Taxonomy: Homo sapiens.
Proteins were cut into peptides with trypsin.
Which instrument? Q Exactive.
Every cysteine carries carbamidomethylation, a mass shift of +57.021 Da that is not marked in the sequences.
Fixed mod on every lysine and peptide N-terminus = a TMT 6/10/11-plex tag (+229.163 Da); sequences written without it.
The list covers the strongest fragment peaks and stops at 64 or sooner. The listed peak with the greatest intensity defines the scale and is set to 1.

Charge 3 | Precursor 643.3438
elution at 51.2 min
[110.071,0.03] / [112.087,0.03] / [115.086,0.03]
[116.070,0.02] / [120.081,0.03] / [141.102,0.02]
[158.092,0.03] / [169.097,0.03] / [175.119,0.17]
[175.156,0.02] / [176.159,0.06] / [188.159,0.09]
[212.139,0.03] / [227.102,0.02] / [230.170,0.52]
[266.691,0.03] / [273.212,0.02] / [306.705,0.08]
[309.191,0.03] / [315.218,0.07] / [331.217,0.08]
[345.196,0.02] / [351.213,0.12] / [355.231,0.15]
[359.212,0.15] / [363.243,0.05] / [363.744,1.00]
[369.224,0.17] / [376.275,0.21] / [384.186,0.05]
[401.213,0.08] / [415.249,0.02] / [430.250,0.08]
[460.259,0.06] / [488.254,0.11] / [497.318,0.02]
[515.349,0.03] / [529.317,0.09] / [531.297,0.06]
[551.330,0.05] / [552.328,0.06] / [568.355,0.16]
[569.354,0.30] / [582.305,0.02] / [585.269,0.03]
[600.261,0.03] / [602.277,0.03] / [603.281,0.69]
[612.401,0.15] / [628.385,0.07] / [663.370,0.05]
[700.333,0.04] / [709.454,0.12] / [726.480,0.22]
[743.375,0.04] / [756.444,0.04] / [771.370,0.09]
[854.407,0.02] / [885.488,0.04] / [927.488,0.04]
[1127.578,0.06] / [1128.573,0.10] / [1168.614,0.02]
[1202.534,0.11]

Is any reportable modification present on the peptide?
No modification to report.

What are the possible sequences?
- EEDPATGTGDPPRK, very strong

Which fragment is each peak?
immonium R-NH3 at 112.087 | internal PA-CO at 141.102 | internal PA at 169.097 | intact tag at 230.170 | y2++ at 266.691 | y3-NH3++ at 306.705 | y3++ at 315.218 | a1 at 331.217 | internal PPR at 351.213 | y4-NH3++ at 355.231 | b1 at 359.212 | y4++ at 363.744 | y1 at 376.275 | a2 at 460.259 | b2 at 488.254 | y2-NH3 at 515.349 | b3-H2O at 585.269 | b3 at 603.281 | y3-NH3 at 612.401 | y11++ at 663.370 | b4 at 700.333 | y4-NH3 at 709.454 | y4 at 726.480 | a5 at 743.375 | b5 at 771.370 | b6-H2O at 854.407 | b10 at 1202.534

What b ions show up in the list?
b1, b2, b3, b4, b5 and b10.

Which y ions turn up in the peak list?
y1, y2, y3, y4 and y11.

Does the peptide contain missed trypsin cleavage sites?
Total missed: 1 (after R13).